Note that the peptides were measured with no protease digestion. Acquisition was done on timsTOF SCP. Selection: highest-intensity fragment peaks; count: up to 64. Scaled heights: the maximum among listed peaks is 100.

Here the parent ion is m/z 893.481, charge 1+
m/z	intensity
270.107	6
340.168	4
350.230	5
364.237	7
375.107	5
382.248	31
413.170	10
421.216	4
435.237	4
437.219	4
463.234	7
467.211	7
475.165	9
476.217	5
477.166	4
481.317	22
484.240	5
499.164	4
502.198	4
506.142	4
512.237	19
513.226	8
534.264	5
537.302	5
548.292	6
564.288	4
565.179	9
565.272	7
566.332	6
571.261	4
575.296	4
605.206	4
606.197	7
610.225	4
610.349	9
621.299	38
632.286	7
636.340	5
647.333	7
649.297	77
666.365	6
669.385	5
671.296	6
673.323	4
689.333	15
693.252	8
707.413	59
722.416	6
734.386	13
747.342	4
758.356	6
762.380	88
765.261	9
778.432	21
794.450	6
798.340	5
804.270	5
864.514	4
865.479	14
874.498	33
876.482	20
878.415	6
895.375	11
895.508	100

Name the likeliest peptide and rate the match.
DAPEVHLL [99%]

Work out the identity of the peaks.
- 382.248: y3
- 481.317: y4
- 610.349: y5
- 707.413: y6
- 413.170: b4
- 512.237: b5
- 649.297: b6
- 762.380: b7
- 364.237: y3-H2O
- 484.240: a5
- 621.299: a6
- 734.386: a7
- 463.234: int PEVH

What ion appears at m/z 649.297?
Peak m/z 649.297 -> b6: the first 6 residues (DAPEVH), charge 1+.

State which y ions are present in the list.
y3, y4, y5 and y6.